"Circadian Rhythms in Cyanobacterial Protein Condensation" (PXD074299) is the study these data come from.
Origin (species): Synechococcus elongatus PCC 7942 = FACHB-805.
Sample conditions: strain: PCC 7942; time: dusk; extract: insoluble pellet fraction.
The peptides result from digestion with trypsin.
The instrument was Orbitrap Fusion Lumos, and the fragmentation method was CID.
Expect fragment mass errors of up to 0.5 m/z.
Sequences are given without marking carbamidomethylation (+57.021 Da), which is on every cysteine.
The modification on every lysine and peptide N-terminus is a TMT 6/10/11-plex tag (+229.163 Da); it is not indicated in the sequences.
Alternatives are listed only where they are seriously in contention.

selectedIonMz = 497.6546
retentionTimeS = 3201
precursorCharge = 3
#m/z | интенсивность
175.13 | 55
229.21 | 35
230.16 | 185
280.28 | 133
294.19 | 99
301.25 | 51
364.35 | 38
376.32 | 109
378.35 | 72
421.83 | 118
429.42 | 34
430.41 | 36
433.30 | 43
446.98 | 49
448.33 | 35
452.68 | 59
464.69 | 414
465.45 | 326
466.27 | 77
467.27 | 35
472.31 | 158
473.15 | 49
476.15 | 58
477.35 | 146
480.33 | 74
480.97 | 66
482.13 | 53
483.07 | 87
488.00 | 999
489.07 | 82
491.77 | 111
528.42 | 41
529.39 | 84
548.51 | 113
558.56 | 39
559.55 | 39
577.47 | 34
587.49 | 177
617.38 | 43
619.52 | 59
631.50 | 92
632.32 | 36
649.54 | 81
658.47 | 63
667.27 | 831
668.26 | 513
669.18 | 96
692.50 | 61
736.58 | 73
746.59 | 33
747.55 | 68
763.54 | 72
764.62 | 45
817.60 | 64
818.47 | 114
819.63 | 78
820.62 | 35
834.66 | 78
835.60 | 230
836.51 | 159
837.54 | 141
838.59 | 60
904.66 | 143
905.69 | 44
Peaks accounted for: 376.32 y1, 477.35 y2, 548.51 y3, 649.54 y4, 736.58 y5, 904.66 y7, 587.49 b1, 294.19 b1^2, 378.35 b3^2, 421.83 b4^2, 472.31 b5^2, 558.56 b7^2, 631.50 y4-H2O, 491.77 p-H2O^3, 632.32 y4-H2O+i, 905.69 y7+i
Proposed sequence: KPASTATK (prob. 99%)
Molecular formula: C58[13C]12H122N13[15N]3O18; Error: -1.1 ppm; Intensity explained: 21%; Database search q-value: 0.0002; Neutral mass: 1489.942 Da; Order taken from the database: P2-A3